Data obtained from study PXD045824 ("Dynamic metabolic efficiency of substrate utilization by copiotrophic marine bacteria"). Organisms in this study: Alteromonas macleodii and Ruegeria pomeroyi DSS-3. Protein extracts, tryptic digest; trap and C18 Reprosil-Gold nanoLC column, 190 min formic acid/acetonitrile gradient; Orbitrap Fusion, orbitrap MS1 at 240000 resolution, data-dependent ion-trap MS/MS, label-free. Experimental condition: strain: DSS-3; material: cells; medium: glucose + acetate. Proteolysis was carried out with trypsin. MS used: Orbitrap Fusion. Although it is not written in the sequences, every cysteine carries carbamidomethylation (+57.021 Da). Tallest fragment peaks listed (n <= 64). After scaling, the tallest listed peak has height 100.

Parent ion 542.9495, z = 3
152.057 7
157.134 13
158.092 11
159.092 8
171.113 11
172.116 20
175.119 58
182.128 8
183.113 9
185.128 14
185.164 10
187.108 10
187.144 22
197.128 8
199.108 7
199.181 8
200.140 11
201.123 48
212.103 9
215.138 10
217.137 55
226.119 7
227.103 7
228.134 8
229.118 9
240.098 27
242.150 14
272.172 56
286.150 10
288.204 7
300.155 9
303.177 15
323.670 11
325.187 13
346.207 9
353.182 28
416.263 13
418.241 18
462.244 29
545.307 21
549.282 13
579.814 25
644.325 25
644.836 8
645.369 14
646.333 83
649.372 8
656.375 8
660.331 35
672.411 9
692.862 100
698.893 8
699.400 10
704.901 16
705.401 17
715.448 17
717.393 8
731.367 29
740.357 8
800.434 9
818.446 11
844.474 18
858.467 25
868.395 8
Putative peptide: KLQLSM[Oxidation]TYPMSVGR, 90%
Modifications: oxidation on M6
Matched intensity: 19%
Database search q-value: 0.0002
Protein match: Alkyl hydroperoxide reductase C (SPO3383, Q5LN29)
Protein positions: 140-153
Protein's organism: Ruegeria pomeroyi
Precursor neutral mass: 1625.827 Da
Order taken from the database: K1-M6, S11-G13
Marked peaks:
  158.092 y1-NH3
  175.119 y1
  323.670 y6++
  418.241 y4
  549.282 y5
  646.333 y6
  717.393 b6
  800.434 b7-H2O
  818.446 b7